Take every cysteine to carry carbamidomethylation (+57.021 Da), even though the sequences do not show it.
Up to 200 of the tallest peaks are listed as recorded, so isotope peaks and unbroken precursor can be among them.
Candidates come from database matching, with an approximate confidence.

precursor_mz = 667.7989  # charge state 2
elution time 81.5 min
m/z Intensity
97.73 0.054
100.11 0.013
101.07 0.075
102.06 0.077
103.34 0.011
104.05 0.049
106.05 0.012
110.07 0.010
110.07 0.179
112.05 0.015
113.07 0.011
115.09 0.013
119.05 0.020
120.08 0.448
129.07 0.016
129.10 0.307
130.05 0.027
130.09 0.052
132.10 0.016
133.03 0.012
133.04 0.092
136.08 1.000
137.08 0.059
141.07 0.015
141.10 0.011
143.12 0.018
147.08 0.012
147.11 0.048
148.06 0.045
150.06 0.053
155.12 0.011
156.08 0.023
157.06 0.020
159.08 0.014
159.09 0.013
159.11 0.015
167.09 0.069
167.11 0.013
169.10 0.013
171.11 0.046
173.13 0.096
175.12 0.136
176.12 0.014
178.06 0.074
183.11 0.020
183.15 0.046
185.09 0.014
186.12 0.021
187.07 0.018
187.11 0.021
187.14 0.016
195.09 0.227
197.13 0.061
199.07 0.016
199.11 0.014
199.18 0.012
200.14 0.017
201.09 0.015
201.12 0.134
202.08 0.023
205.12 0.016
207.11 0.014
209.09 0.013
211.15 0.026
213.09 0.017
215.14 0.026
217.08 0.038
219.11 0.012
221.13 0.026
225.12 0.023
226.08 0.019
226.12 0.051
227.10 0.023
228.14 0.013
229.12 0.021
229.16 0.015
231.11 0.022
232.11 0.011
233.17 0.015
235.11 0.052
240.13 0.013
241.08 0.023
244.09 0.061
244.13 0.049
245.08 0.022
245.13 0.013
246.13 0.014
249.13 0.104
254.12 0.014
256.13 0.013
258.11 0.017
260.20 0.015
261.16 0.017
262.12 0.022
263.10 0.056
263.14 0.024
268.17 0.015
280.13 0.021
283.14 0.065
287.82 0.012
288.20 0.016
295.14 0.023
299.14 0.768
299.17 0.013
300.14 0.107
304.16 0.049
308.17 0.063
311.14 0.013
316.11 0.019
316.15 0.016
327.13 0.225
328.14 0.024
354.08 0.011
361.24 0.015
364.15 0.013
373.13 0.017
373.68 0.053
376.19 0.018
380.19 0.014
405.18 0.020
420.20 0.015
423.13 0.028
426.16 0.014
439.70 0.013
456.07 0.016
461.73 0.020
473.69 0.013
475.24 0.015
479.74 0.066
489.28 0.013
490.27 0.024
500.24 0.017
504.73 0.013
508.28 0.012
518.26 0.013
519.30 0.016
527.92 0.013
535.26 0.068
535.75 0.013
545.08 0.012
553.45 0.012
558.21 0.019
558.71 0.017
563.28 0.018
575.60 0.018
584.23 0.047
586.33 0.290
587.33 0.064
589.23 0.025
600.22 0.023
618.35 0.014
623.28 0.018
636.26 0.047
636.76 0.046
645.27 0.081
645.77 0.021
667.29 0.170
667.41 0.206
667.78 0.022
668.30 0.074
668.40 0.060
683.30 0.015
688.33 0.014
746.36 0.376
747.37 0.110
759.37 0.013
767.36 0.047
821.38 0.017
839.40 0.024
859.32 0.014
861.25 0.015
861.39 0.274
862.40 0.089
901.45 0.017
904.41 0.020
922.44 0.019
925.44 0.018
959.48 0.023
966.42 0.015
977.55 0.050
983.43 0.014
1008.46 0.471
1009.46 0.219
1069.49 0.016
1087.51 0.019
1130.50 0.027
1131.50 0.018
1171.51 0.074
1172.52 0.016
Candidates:
1. YYFDCPSNLR (firm, 99%)
Modifications: only the fixed ones
Calculated mass: 1333.5761 Da
Bond coverage: 7 of 9
Neutral mass: 1333.583 Da
Residues whose order the peaks leave open: S7-N8
Assigned peaks:
m/z 136.08: Y immonium
m/z 299.14: a2+
m/z 1008.46: y8+
m/z 120.08: F immonium
m/z 746.36: y6+
m/z 586.33: y5+
m/z 861.39: y7+
m/z 327.13: b2+
m/z 1009.46: y8+ isotope
m/z 175.12: y1+
m/z 747.37: y6+ isotope
m/z 300.14: a2+ isotope
m/z 133.04: C(cam) immonium
m/z 862.40: y7+ isotope
m/z 283.14: int YF-CO
m/z 587.33: y5+ isotope
m/z 137.08: Y immonium isotope
m/z 263.10: int FD
m/z 373.68: y6++
m/z 235.11: int FD-CO
m/z 589.23: b4+
m/z 328.14: b2+ isotope
m/z 202.08: int SN
m/z 200.14: int NL-CO
m/z 288.20: y2+
m/z 185.09: int PS
m/z 176.12: y1+ isotope
m/z 228.14: int NL
m/z 489.28: y4+
m/z 504.73: y8++
m/z 311.14: int YF

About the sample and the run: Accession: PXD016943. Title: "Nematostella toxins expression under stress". The sample was taken from Nematostella vectensis. Three female polyps per tube frozen in liquid nitrogen, lysed in 8 M urea/400 mM ammonium bicarbonate, centrifuged, BCA assay; 10 µg protein analysed by LC-MS/MS on Q Exactive Plus, label-free quantification, technical triplicates. The sample: material: whole polyps (3 females pooled); strain: North Carolina population; treatment: control (20 °C, normal conditions). The protease used was trypsin. Method used for fragmentation: HCD.